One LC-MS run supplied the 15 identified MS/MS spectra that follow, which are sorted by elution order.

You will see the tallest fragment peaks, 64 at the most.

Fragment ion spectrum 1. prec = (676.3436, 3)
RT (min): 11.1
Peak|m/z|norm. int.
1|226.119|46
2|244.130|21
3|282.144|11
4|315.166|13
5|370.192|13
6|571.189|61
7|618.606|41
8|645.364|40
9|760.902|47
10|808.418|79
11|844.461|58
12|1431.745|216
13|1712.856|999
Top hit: ATAAPPSPSSSSAAGAASTGKPR
Match probability: 90%
Explained peaks: 645.364 is y6; 844.461 is y9; 1431.745 is y16; 808.418 is y18++; 1712.856 is y19; 244.130 is b3; 315.166 is b4; 226.119 is b3-H2O; 282.144 is int(PPS)

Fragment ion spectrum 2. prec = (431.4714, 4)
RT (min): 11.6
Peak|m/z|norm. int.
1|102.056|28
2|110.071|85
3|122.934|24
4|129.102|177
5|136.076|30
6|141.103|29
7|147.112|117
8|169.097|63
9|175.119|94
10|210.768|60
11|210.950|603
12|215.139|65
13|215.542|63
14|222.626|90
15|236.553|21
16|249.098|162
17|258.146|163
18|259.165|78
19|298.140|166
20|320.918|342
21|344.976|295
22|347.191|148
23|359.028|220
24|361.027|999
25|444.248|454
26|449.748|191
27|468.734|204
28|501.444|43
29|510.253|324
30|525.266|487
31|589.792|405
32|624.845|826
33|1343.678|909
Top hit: LEHGEVIRDETPAEK
Match probability: 90%
Explained peaks: 147.112 is y1; 347.191 is y3; 444.248 is y4; 222.626 is y4++; 1343.678 is y12; 525.266 is b9++; 589.792 is b10++; 129.102 is y1-H2O; 258.146 is y2-H2O; 215.139 is a2; 298.140 is int(PAE); 102.056 is immonium E; 110.071 is immonium H

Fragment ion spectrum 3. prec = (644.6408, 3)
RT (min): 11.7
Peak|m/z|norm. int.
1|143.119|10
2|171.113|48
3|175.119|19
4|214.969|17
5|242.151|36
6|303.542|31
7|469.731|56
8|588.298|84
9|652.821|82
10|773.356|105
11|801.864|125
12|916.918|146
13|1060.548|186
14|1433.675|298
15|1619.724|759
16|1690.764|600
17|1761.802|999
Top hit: VAAAGEEEDTERGGGGLASR
Match probability: 90%
Explained peaks: 175.119 is y1; 1060.548 is y11; 588.298 is y12++; 652.821 is y13++; 1433.675 is y14; 1619.724 is y16; 1690.764 is y17; 1761.802 is y18; 916.918 is y19++; 171.113 is b2; 242.151 is b3; 773.356 is y15-NH3++; 801.864 is y16-NH3++; 143.119 is a2

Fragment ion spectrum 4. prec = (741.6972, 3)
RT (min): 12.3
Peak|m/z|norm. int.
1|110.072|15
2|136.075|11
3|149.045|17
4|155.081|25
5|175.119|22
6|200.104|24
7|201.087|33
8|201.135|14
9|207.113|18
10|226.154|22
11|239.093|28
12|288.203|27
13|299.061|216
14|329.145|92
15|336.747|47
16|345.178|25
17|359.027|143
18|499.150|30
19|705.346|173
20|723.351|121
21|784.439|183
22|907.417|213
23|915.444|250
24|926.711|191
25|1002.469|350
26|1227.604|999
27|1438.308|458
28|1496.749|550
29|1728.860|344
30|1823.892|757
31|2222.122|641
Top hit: AEQAPTEPATPKPEAPSTSGEK
Match probability: 90%
Explained peaks: 705.346 is y7; 1002.469 is y10; 1227.604 is y12; 1496.749 is y15; 1823.892 is y18; 201.087 is b2; 329.145 is b3; 200.104 is int(QA); 226.154 is int(PK)

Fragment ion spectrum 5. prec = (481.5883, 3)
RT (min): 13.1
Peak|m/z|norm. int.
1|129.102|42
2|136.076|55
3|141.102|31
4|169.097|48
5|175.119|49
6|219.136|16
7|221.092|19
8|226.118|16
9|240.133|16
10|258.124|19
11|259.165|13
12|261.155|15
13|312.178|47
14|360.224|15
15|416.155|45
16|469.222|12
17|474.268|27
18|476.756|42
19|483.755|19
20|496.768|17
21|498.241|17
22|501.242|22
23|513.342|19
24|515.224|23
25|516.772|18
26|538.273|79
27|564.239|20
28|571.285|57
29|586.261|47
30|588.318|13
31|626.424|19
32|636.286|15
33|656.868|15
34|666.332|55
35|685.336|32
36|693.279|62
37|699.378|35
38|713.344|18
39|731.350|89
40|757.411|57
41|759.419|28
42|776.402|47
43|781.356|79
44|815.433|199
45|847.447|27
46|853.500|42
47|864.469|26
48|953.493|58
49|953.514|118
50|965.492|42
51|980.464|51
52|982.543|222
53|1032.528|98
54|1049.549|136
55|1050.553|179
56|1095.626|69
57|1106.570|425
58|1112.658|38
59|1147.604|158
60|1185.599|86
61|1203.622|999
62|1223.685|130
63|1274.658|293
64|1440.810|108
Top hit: APAPGGGAAGYRLER
Match probability: 99%
Explained peaks: 175.119 is y1; 864.469 is y7; 496.768 is y9++; 1049.549 is y10; 1106.570 is y11; 1203.622 is y12; 1274.658 is y13; 169.097 is b2; 240.133 is b3; 776.402 is y6-NH3; 847.447 is y7-NH3; 1032.528 is y10-NH3; 141.102 is a2; 221.092 is int(GY); 226.118 is int(APG); 136.076 is immonium Y; 1050.553 is y10 isotope
Likely co-fragmented peptide: RRVEALQELQAK, 3+, precursor 480.95. Ions: 853.500 is b7; 982.543 is b8; 1095.626 is b9; 1223.685 is b10

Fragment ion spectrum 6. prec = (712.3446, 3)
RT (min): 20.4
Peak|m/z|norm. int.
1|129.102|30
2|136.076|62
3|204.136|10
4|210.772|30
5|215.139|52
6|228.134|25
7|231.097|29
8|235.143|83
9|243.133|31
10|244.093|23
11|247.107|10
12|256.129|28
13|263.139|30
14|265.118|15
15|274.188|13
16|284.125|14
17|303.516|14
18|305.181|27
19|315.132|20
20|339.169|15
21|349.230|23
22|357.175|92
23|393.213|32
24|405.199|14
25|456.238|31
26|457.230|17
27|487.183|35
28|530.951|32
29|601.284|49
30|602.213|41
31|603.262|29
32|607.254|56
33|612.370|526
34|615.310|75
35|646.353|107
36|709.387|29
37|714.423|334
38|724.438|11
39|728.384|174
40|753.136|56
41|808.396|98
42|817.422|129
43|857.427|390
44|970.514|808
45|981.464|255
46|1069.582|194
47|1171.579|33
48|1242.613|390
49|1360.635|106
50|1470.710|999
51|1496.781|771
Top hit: VYTEATPMEEDEKPPLTGK
Match probability: 90%
Explained peaks: 204.136 is y2; 305.181 is y3; 612.370 is y6; 1242.613 is y11; 1470.710 is y13; 263.139 is b2; 129.102 is y1-H2O; 235.143 is a2; 487.183 is int(PMEE); 602.213 is int(PMEED); 136.076 is immonium Y

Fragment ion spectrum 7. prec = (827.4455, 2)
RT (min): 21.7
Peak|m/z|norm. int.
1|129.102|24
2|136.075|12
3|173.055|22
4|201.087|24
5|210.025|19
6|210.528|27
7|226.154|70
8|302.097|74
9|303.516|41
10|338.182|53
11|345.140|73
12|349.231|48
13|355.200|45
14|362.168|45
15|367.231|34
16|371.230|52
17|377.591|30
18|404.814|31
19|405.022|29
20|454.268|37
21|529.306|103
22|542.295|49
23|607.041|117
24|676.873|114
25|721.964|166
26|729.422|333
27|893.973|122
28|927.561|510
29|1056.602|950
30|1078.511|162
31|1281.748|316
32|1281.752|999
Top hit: GDEAPKEVVSLGPTVR
Match probability: 90%
Explained peaks: 529.306 is y5; 729.422 is y7; 927.561 is y9; 1056.602 is y10; 1281.752 is y12; 173.055 is b2; 302.097 is b3; 201.087 is int(EA); 226.154 is int(PK); 454.268 is int(PKEV)

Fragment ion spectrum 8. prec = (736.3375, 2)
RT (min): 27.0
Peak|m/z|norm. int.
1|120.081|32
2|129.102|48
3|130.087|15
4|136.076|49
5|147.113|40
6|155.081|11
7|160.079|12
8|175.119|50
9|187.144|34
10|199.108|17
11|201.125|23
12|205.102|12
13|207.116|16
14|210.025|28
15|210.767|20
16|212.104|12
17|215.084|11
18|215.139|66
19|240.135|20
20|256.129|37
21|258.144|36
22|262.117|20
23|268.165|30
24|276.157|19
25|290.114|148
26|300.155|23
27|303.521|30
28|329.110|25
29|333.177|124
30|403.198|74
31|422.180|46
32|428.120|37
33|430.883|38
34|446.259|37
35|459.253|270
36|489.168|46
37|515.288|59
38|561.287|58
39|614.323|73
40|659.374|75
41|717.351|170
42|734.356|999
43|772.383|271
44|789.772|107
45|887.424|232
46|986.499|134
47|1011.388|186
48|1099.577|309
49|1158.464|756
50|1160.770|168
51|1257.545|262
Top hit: TLVFC(+57.02)NTVDSC(+57.02)R
Match probability: 90%
Explained peaks: 175.119 is y1; 422.180 is y3; 1011.388 is y8; 1158.464 is y9; 1257.545 is y10; 215.139 is b2; 717.351 is b6-H2O; 187.144 is a2; 120.081 is immonium F

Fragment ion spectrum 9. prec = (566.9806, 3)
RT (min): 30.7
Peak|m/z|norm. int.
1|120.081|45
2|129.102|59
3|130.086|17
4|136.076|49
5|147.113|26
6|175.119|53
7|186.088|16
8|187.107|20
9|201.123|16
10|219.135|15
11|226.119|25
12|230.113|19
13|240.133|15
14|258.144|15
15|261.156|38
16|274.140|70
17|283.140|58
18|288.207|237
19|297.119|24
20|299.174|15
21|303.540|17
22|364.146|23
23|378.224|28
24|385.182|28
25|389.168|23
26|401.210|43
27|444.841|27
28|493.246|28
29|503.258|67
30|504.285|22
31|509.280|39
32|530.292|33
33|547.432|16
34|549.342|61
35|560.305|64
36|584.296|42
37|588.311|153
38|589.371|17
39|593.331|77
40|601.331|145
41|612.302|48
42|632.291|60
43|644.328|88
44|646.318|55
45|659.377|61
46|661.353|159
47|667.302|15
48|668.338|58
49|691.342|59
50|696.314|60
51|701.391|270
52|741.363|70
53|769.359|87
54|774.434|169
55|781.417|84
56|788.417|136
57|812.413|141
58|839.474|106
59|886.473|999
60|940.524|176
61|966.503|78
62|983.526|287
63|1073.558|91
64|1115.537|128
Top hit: LSKADEPALLTADINK
Match probability: 90%
Explained peaks: 147.113 is y1; 261.156 is y2; 560.305 is y5; 661.353 is y6; 774.434 is y7; 201.123 is b2; 258.144 is b5++; 644.328 is b6; 812.413 is b8; 129.102 is y1-H2O; 130.086 is y1-NH3
Likely co-fragmented peptide: FPGQLNADLR, 2+, precursor 565.80. Ions: 175.119 is y1; 588.311 is y5; 701.391 is y6; 886.473 is y8; 983.526 is y9

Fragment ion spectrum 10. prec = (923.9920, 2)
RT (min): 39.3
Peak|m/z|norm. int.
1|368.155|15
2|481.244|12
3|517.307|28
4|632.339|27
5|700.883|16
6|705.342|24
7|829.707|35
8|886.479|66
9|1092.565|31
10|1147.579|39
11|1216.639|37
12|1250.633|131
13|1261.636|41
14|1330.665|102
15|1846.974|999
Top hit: (-17.03)-QQQIVPIRGPDDTAGIR
Match probability: 90%
Explained peaks: 517.307 is y5; 632.339 is y6; 368.155 is b3; 481.244 is b4; 1330.665 is b12; 1250.633 is y12-NH3; 1846.974 is precursor

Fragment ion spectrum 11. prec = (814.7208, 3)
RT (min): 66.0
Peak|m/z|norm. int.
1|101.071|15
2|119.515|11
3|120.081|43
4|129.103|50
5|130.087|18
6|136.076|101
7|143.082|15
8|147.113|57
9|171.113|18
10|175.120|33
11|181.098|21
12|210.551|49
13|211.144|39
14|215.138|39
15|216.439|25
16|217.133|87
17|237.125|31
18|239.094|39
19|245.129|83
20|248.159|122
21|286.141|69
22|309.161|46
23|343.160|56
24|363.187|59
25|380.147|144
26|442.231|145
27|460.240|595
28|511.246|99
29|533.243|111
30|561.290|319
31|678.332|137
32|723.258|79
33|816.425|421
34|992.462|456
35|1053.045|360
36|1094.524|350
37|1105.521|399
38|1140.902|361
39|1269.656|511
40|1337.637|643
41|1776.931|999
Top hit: YTDVAGVDAVNPFTSC(+57.02)ALTPDTK
Match probability: 90%
Explained peaks: 147.113 is y1; 248.159 is y2; 363.187 is y3; 460.240 is y4; 561.290 is y5; 992.462 is y9; 1337.637 is y12; 380.147 is b3; 1105.521 is b11; 129.103 is y1-H2O; 130.087 is y1-NH3; 442.231 is y4-H2O; 237.125 is a2; 171.113 is int(VA); 215.138 is int(LT); 217.133 is int(PF-CO); 245.129 is int(PF); 286.141 is int(DVA); 343.160 is int(DVAG); 120.081 is immonium F; 136.076 is immonium Y

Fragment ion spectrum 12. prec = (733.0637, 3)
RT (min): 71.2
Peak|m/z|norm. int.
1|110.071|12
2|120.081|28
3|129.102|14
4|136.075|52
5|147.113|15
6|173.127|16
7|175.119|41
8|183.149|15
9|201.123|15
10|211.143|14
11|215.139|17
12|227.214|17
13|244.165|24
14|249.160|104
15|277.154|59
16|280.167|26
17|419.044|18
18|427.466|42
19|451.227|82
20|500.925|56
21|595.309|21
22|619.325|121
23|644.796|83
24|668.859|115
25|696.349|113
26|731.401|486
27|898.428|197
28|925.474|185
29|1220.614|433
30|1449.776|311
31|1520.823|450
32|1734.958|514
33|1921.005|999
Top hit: YLADTLALVPHLARPDFER
Match probability: 90%
Explained peaks: 175.119 is y1; 451.227 is y3; 619.325 is y10++; 668.859 is y11++; 1449.776 is y12; 1520.823 is y13; 1734.958 is y15; 1921.005 is y17; 277.154 is b2; 1220.614 is y10-NH3; 249.160 is a2; 215.139 is int(TL); 110.071 is immonium H; 120.081 is immonium F; 136.075 is immonium Y

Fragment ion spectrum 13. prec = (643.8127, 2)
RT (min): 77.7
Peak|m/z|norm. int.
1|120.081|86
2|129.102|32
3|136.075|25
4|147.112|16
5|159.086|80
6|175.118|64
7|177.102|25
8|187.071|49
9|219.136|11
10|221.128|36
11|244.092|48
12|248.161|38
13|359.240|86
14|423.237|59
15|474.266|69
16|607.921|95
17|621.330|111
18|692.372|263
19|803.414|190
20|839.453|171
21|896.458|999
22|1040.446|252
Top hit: DAGFGFAFDAIR
Match probability: 99%
Explained peaks: 175.118 is y1; 359.240 is y3; 474.266 is y4; 621.330 is y5; 692.372 is y6; 896.458 is y8; 187.071 is b2; 244.092 is b3; 120.081 is immonium F

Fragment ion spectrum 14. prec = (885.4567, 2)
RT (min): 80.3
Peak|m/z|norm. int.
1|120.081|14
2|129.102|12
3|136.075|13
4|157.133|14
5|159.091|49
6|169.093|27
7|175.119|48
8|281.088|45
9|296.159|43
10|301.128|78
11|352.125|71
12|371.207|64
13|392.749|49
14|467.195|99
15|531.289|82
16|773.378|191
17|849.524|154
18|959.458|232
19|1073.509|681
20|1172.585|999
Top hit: AIWNIVNWQNVEQR
Match probability: 99%
Explained peaks: 175.119 is y1; 531.289 is y4; 773.378 is y6; 959.458 is y7; 1073.509 is y8; 1172.585 is y9; 371.207 is b3; 157.133 is a2; 301.128 is int(WN); 159.091 is immonium W

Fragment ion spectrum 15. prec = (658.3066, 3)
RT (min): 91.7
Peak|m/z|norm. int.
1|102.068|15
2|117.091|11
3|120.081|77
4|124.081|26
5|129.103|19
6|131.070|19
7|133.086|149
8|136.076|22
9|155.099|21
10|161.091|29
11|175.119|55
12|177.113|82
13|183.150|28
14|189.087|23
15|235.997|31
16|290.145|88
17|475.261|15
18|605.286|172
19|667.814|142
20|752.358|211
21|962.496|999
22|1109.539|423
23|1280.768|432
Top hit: TSFFEDHFPIFSLDDR
Match probability: 90%
Explained peaks: 175.119 is y1; 290.145 is y2; 605.286 is y5; 752.358 is y6; 962.496 is y8; 189.087 is b2; 161.091 is a2; 120.081 is immonium F

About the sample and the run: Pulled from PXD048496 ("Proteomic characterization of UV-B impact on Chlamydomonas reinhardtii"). Species of origin: Chlamydomonas reinhardtii. Cells disrupted with glass beads; membrane-enriched pellet solubilized in SDS/Laemmli, stacked in NuPAGE gel, in-gel trypsin digestion; nanoLC-MS/MS on a C18 column with 120-min gradient, Q Exactive HF, label-free. Experimental condition: material: cells, membrane-enriched pellet; treatment: UV-B; time: 16 h; medium: High Salt Medium. The proteins had been digested by trypsin. The experiment used Q Exactive HF as its mass spectrometer.